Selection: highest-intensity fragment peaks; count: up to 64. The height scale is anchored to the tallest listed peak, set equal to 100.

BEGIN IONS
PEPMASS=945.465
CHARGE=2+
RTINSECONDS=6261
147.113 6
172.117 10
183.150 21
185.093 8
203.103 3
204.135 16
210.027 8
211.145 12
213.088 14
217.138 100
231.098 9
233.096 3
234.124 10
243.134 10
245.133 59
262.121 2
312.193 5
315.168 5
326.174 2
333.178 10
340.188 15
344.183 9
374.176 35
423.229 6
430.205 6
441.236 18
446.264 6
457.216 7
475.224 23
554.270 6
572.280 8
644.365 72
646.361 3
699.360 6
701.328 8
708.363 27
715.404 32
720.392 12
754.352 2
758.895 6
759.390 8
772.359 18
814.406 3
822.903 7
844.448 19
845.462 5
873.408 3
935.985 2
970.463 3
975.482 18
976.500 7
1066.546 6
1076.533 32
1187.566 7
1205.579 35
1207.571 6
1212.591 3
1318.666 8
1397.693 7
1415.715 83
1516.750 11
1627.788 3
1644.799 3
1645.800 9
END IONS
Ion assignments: y1 = 147.113, y2 = 204.135, y3 = 333.178, y4 = 446.264, y6 = 644.365, y7 = 715.404, y8 = 844.448, y9 = 975.482, y10 = 1076.533, y11 = 1205.579, y12 = 1318.666, y13 = 1415.715, y13++ = 708.363, y14 = 1516.750, y14++ = 758.895, y15 = 1645.800, b2 = 245.133, b3 = 374.176, b4 = 475.224, b5 = 572.280, b7 = 814.406, y3-H2O = 315.168, y11-H2O = 1187.566, y13-H2O = 1397.693, y13-H2O++ = 699.360, y15-H2O = 1627.788, b4-H2O = 457.216, b5-H2O = 554.270, a2 = 217.138, internal PI-CO = 183.150, internal ET-CO = 203.103, internal PI = 211.145, internal ET-H2O = 213.088, internal ET = 231.098, internal TM = 233.096, internal IE = 243.134, internal TPI = 312.193, internal IET-H2O = 326.174, internal PIE = 340.188, internal IET = 344.183, internal IETP = 441.236, y14++ iso1 = 759.390
Sequence: MIETPIETMEAPTLEGK
Confidence: almost certain
Formula: C81H136N18O29S2
Intensity explained: 85%
Residues the ladder does not order: M1-I2, P12-T13

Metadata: The protease used was trypsin. The instrument in this experiment was Q Exactive.